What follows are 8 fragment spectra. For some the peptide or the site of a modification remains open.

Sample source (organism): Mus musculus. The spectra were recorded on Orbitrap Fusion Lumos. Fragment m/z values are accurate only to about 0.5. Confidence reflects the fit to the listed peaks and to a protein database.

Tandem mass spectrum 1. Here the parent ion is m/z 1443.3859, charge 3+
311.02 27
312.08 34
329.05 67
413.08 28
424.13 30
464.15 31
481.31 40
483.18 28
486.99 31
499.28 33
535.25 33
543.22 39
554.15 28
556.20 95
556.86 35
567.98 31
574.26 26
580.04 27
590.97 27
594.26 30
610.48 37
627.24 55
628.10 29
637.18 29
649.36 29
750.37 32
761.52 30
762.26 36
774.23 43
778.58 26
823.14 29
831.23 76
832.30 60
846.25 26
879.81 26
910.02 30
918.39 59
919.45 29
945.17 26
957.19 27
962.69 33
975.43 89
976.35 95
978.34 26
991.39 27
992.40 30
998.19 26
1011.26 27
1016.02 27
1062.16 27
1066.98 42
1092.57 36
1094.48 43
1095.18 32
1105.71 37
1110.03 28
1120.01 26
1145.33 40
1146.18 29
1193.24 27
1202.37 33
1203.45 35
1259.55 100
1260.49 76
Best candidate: no confident match
Measured neutral mass: 4327.136 Da

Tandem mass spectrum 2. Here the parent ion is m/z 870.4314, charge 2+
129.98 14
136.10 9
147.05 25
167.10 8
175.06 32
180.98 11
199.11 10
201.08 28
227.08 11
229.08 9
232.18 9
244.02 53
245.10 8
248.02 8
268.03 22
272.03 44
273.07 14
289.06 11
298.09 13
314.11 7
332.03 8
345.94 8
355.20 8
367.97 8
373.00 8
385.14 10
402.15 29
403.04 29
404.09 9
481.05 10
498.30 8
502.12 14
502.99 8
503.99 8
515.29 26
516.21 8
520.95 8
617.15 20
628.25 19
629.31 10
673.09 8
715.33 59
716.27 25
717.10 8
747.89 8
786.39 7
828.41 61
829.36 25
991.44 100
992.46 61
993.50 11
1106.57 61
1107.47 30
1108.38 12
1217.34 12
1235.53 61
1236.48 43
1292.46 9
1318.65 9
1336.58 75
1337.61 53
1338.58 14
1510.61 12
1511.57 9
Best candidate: unassigned
Measured neutral mass: 1738.848 Da

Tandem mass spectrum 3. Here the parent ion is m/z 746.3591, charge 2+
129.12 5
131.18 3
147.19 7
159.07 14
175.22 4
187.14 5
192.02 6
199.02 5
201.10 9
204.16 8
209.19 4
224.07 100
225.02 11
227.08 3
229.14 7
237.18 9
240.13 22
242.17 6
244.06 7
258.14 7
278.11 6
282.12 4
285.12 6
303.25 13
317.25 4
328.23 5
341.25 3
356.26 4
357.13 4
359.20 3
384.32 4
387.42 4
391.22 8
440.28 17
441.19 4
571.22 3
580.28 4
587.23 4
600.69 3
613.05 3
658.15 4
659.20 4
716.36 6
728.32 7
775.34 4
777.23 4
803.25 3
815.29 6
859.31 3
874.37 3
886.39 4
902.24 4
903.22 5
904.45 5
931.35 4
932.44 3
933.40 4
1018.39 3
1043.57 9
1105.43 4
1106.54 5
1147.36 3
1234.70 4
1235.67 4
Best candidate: not identified
Measured neutral mass: 1490.704 Da

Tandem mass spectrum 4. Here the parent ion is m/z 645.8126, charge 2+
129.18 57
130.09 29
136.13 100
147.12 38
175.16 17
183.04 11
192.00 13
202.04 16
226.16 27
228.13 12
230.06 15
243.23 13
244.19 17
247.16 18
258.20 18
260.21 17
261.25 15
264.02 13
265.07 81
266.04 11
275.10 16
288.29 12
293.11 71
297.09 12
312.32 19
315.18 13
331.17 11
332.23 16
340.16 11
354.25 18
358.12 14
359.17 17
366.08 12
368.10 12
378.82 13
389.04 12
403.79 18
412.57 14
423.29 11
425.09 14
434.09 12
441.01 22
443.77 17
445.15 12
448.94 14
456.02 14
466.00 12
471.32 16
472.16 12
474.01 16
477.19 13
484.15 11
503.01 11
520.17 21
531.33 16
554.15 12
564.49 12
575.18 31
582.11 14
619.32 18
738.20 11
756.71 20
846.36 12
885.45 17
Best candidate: unknown
Measured neutral mass: 1289.611 Da

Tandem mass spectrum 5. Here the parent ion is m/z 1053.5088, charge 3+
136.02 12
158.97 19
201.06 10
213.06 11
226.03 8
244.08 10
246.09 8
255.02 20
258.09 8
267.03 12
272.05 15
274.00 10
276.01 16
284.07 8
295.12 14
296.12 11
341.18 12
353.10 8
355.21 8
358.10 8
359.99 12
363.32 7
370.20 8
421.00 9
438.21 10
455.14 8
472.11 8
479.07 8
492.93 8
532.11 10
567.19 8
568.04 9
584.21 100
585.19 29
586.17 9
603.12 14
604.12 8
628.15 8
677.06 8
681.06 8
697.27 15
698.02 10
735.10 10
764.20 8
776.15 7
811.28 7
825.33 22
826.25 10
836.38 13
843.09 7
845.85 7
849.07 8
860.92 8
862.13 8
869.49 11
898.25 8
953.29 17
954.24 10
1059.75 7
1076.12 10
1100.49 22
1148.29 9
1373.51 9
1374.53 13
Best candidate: not identified
Measured neutral mass: 3157.505 Da

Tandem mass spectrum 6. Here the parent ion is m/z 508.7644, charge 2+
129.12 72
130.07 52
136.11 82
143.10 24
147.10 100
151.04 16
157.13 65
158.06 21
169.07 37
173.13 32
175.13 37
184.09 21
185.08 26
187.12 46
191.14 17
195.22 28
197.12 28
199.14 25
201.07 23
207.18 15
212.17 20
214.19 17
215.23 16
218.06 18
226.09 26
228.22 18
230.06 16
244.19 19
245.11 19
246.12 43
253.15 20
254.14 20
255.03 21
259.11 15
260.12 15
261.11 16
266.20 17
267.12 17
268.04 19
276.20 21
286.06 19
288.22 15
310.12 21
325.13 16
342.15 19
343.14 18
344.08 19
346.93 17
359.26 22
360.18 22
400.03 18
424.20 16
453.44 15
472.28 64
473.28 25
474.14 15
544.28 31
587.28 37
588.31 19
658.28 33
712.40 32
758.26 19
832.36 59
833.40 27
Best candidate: not identified
Measured neutral mass: 1015.514 Da

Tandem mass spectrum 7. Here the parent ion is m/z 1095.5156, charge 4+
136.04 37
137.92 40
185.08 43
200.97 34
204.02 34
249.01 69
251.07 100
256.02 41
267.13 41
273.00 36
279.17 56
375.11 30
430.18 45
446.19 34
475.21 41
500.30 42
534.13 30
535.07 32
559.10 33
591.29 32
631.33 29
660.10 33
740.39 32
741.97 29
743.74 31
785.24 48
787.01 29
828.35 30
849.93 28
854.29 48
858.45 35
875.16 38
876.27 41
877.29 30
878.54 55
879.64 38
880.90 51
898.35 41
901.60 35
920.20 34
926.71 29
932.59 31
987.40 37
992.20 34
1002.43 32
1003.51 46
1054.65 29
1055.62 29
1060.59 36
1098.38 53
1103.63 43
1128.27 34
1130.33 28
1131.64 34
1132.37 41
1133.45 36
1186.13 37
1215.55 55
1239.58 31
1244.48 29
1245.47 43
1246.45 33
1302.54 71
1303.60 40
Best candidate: unknown
Measured neutral mass: 4378.033 Da

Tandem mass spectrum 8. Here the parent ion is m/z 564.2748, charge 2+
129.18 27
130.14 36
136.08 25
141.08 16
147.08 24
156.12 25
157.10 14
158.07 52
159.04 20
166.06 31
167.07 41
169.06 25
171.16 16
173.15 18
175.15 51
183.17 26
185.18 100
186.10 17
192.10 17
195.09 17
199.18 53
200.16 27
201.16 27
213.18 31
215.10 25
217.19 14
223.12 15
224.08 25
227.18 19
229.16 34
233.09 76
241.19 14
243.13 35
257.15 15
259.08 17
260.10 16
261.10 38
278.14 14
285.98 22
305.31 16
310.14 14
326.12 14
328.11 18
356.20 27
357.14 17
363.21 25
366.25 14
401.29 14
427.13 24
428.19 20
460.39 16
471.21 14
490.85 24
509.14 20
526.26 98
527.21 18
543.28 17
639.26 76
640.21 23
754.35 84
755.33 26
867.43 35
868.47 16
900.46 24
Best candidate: unidentified
Measured neutral mass: 1126.535 Da